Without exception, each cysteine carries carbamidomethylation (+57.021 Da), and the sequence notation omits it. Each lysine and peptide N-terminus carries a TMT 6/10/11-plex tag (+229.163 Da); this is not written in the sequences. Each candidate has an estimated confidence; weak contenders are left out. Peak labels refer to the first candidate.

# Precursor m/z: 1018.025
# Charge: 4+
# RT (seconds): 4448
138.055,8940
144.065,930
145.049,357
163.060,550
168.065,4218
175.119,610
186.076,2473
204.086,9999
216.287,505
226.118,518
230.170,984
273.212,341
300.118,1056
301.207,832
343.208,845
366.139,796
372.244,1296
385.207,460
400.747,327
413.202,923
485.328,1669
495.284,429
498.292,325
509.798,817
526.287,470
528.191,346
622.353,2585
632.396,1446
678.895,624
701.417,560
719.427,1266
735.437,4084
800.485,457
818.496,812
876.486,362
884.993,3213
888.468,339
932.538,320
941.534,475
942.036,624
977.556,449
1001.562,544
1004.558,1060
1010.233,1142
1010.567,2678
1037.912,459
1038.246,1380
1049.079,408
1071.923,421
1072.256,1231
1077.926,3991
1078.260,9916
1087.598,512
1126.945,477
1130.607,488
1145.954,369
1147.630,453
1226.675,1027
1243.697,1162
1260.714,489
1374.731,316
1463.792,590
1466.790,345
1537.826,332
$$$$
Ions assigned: {"175.119": "y(1)", "343.208": "y(3)", "509.798": "y(9)^2", "1243.697": "y(11)", "622.353": "y(11)^2", "678.895": "y(12)^2", "735.437": "y(13)^2", "884.993": "y(16)^2", "941.534": "y(17)^2", "1049.079": "y(20)^2", "301.207": "b(1)", "372.244": "b(2)", "485.328": "b(3)", "632.396": "b(4)", "719.427": "b(5)", "818.496": "b(6)", "932.538": "b(7)", "1147.630": "b(10)", "1260.714": "b(11)", "1001.562": "y(9)-17", "1226.675": "y(11)-17", "876.486": "y(16)-17^2", "701.417": "b(5)-18", "800.485": "b(6)-18", "1130.607": "b(10)-17", "273.212": "a(1)", "138.055": "ox HexNAc fragment", "144.065": "ox HexNAc fragment", "168.065": "ox HexNAc-2H2O", "186.076": "ox HexNAc-H2O", "204.086": "ox HexNAc", "366.139": "ox HexHexNAc", "528.191": "ox Hex2HexNAc", "1010.233": "Y0^3", "1077.926": "Y1^3", "226.118": "internal-PQ", "300.118": "internal-PSD", "413.202": "internal-LPSD", "526.287": "internal-PSDLL", "230.170": "whole tag", "942.036": "y(17)^2 isotope", "1010.567": "Y0^3 isotope", "1078.260": "Y1^3 isotope"}
Proposed peptide: AALFSVN[+1038.3751]GSALPSDLLPQPTIAHRPAR as its M+2 isotope
Assignment confidence: 90%
PTMs: an N-glycan of composition HexNAc2Hex3Fuc1 on N7
Formula: C173[13C]4H289N40[15N]O67
Theoretical neutral mass: 4066.0572 Da
Bond coverage: 15 of 26
Protein match: Hemocyanin type 2 (A0A7R6MNQ8)
Protein positions: 360-386
Observed mass: 4068.071 Da (M+2 peak)

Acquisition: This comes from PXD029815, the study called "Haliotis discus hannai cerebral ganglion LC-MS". The origin of the sample is Haliotis discus hannai. Sample conditions: run type: fraction series; material: cerebral ganglion; time of day: 00:00 (group D) and 12:00 (group L) mixed in TMT set. Cleavage enzyme: trypsin. Instrument and fragmentation method: LTQ FT, HCD.